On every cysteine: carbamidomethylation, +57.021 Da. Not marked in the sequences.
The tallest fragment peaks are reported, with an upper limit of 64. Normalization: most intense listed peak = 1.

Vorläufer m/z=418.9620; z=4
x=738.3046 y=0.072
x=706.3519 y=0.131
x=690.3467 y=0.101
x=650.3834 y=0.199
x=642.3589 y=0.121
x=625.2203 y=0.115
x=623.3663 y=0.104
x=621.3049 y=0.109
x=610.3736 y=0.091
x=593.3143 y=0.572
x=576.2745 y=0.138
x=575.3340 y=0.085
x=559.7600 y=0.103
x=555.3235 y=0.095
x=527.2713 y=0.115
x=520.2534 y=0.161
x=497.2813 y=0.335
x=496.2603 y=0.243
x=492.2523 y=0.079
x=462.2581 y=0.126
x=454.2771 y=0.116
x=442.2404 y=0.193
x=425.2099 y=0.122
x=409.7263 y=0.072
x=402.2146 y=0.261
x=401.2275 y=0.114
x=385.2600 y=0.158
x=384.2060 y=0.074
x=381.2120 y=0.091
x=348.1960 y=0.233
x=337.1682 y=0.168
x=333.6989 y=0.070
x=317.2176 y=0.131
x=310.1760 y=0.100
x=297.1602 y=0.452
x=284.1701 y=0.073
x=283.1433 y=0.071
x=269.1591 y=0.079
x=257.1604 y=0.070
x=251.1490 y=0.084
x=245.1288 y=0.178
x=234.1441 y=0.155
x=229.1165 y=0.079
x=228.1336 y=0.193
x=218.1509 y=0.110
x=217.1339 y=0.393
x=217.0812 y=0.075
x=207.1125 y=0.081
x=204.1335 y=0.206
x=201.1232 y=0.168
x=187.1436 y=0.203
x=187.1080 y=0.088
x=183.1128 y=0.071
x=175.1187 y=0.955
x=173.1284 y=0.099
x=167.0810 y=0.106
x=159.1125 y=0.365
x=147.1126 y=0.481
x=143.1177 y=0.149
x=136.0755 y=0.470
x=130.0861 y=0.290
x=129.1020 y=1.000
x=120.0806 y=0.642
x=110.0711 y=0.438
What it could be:
1. KQQGLDENHELFSK (0.90)
Modified residues: none | Chemical formula: C72H113N21O25 | Share of listed intensity explained: 29% | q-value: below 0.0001
What each peak is: imm. H at 110.07 | b(2)-H2O 2+ at 120.08 | y(1)-H2O at 129.10 | y(1)-NH3 at 130.09 | y(1) at 147.11 | y(2) at 234.14 | b(2) at 257.16 | b(5)-H2O 2+ at 269.16 | y(3) at 381.21 | b(4)-NH3 at 425.21 | b(4) at 442.24 | b(5) at 555.32 | y(9) 2+ at 559.76

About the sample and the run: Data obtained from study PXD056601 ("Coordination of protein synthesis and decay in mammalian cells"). Taxonomy: Mus musculus. The peptides come from proteins digested with trypsin. How were the spectra acquired? On Orbitrap Exploris 480, using HCD.